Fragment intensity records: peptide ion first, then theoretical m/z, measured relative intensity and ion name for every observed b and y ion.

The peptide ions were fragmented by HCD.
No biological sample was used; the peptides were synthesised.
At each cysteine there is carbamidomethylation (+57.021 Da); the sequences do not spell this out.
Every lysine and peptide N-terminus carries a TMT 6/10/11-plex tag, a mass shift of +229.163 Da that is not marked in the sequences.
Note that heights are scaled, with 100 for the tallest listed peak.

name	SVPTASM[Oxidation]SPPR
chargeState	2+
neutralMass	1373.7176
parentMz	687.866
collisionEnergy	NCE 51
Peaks
175.119 <29>[y1] 272.172 <10>[y2] 317.202 <100>[b1] 369.224 <41>[y3] 416.271 <55>[b2] 456.257 <15>[y4]
614.371 <14>[b4] 685.408 <10>[b5] 772.440 <7>[b6]

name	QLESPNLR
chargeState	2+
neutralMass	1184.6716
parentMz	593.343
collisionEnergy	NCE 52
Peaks
175.119 <85>[y1] 288.203 <14>[y2] 358.229 <100>[b1] 402.246 <2>[y3] 471.313 <40>[b2] 499.299 <14>[y4]
586.331 <16>[y5] 600.355 <42>[b3] 687.387 <19>[b4] 715.373 <2>[y6] 828.457 <3>[y7] 898.483 <2>[b6]

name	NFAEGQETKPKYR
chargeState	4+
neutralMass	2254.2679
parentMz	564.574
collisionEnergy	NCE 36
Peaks
175.119 <10>[y1] 338.182 <1>[y2] 344.213 <8>[b1] 383.922 <2>[y5+++] 396.750 <9>[y4++] 417.604 <11>[y6+++]
460.619 <1>[y7+++] 491.282 <14>[b2] 503.305 <1>[y8+++] 522.312 <23>[y9+++] 562.319 <14>[b3] 565.326 <100>[y10+++]
575.379 <1>[y5++] 589.005 <2>[y11+++] 625.903 <5>[y6++] 638.028 <5>[y12+++] 640.038 <3>[b11+++] 690.424 <6>[y7++]
691.361 <14>[b4] 694.393 <13>[b12+++] 732.398 <4>[b9++] 748.383 <4>[b5] 754.453 <3>[y8++] 782.964 <9>[y9++]
792.493 <4>[y4] 847.486 <6>[y10++] 876.441 <3>[b6] 883.004 <5>[y11++] 956.538 <4>[y12++] 1005.484 <3>[b7]

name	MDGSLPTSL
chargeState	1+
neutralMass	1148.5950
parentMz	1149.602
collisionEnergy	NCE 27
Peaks
361.211 <4>[b1] 417.234 <7>[y4] 476.238 <24>[b2] 530.318 <2>[y5] 533.259 <3>[b3] 620.291 <28>[b4]
733.375 <100>[b5] 789.399 <1>[y8] 830.428 <3>[b6] 931.476 <9>[b7] 1018.508 <9>[b8]

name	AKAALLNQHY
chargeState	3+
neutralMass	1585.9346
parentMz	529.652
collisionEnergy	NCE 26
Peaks
182.081 <2>[y1] 319.140 <16>[y2] 400.773 <3>[b4++] 457.315 <13>[b5++] 513.857 <15>[b6++] 561.242 <2>[y4]
570.879 <31>[b7++] 634.908 <100>[b8++] 643.875 <2>[y9++] 703.438 <3>[b9++] 1140.750 <1>[b7]

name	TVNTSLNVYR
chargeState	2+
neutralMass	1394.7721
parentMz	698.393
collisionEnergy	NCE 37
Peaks
175.119 <81>[y1] 331.218 <55>[b1] 338.182 <12>[y2] 430.286 <29>[b2] 437.251 <11>[y3] 544.329 <33>[b3]
551.294 <7>[y4] 645.377 <31>[b4] 664.378 <10>[y5] 732.409 <75>[b5] 751.410 <18>[y6] 845.493 <48>[b6]
852.457 <26>[y7] 959.536 <100>[b7] 966.500 <43>[y8] 1058.604 <30>[b8] 1065.569 <53>[y9]